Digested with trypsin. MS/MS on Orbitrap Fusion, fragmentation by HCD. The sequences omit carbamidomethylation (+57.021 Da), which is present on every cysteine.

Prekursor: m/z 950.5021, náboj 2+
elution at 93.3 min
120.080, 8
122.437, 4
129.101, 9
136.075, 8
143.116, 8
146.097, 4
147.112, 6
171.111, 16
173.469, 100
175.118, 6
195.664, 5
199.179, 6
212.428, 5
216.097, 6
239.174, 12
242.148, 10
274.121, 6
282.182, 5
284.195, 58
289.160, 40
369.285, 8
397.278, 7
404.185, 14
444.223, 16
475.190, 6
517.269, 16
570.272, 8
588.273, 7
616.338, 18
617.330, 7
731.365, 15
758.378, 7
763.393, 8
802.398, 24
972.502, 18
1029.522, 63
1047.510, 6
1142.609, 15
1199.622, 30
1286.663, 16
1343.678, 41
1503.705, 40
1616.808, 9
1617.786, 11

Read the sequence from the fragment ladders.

Converting the precursor at m/z 950.5021 (2+) to neutral mass gives 1898.990 Da.

The y ions, taken from the C-terminus, build up from water plus a proton (19.018):
y1 175.118: +156.100 = R
y2 289.160: +114.042 = N
y3 404.185: +115.025 = D
y4 517.269: +113.084 = L/I
y5 616.338: +99.069 = V
y6 731.365: +115.027 = D
y7 802.398: +71.033 = A
y9 972.502: +170.104 = a gap, perhaps A + V, or G + L/I
y10 1029.522: +57.020 = G
y11 1142.609: +113.087 = L/I
y12 1199.622: +57.013 = G
y13 1286.663: +87.041 = S
y14 1343.678: +57.015 = G
y15 1503.705: +160.027 = C(+57.02)
y16 1616.808: +113.103 = L/I
Interval from the last y ion to the full peptide (MH+): 283.19 = an unassigned stretch

Take a proton (1.007) as the start and read the b series from the N-terminus:
b2 171.111: +170.104 = a gap, perhaps A + V, or G + L/I
b3 284.195: +113.084 = L/I
b4 397.278: +113.083 = L/I
b(n) 758.378: +361.100 = an unassigned stretch

Reading, N- to C-terminus: [170.104]LLCGSGLG[170.104]ADVLDNR (unresolved stretches are given as masses). Leu and Ile weigh the same, so both are written L.

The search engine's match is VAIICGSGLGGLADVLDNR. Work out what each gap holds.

170.104: VA, 170.106 by calculation
170.104: GL, 170.106 by calculation
Its calculated mass is 1898.988 Da, and the precursor gives 1898.990.

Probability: 99%
Annotated peaks: 143.116 a2; 171.111 b2; 175.118 y1; 242.148 int. GLA; 274.121 int. IC; 284.195 b3; 289.160 y2; 369.285 a4; 397.278 b4; 404.185 y3; 444.223 int. IICG; 517.269 y4; 616.338 y5; 731.365 y6; 758.378 b8; 802.398 y7; 972.502 y9; 1029.522 y10; 1142.609 y11; 1199.622 y12; 1286.663 y13; 1343.678 y14; 1503.705 y15; 1616.808 y16